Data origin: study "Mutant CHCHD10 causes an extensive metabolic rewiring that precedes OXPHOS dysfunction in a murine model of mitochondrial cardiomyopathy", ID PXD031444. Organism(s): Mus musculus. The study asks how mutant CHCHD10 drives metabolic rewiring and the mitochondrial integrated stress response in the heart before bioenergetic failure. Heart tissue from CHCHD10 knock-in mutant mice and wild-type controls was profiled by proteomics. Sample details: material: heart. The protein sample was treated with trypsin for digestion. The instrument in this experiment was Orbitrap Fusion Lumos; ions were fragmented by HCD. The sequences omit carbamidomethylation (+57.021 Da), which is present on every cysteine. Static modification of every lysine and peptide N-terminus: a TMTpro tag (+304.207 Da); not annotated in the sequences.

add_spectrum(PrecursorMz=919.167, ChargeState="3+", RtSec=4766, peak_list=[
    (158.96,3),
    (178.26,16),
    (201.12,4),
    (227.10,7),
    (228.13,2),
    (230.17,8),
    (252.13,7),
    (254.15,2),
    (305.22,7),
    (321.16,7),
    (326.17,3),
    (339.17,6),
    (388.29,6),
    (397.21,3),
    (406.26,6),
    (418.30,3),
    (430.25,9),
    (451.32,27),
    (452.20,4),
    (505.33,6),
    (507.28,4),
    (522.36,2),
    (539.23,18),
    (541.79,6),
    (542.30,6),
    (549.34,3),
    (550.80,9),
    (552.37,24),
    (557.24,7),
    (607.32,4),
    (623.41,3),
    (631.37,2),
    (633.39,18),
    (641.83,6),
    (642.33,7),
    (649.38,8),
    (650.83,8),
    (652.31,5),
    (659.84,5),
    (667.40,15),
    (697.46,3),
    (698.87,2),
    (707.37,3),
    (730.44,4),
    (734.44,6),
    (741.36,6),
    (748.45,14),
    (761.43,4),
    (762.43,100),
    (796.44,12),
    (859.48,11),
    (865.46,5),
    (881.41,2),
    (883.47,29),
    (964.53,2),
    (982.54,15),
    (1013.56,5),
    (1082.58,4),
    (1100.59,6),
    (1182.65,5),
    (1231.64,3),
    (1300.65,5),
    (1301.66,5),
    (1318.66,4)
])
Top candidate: TVQEPPGSMSIAASLVSEDTK
P(correct): 0.99
Calculated mass: 2754.4607 Da | Cleavages seen: 16 of 20 | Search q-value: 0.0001 | From protein: RAB11-binding protein RELCH (Relch, Q148V7) | Residues: 1171-1191 | Organism: Mus musculus | Measured neutral mass: 2754.479 Da | Order not fixed by the main ion series: P6-G7, I11-A13, S14-L15
Peak assignments: [(762.43, "b4"), (883.47, "y5"), (451.32, "y1"), (552.37, "y2"), (633.39, "b3"), (667.40, "y3"), (982.54, "y6"), (796.44, "y4"), (859.48, "b5"), (649.38, "y3-18"), (227.10, "internal EP"), (305.22, "cleaved tag"), (252.13, "internal PPG"), (557.24, "internal PPGSMS"), (505.33, "b2"), (339.17, "internal PPGS"), (1100.59, "b8"), (734.44, "a4"), (406.26, "b1"), (1013.56, "b7"), (1301.66, "b10-18 iso1"), (1300.65, "b10-18"), (1182.65, "y8"), (865.46, "y5-18"), (1082.58, "b8-18"), (1318.66, "b10"), (201.12, "internal SI"), (1231.64, "b9"), (964.53, "y6-18"), (228.13, "internal VQ")]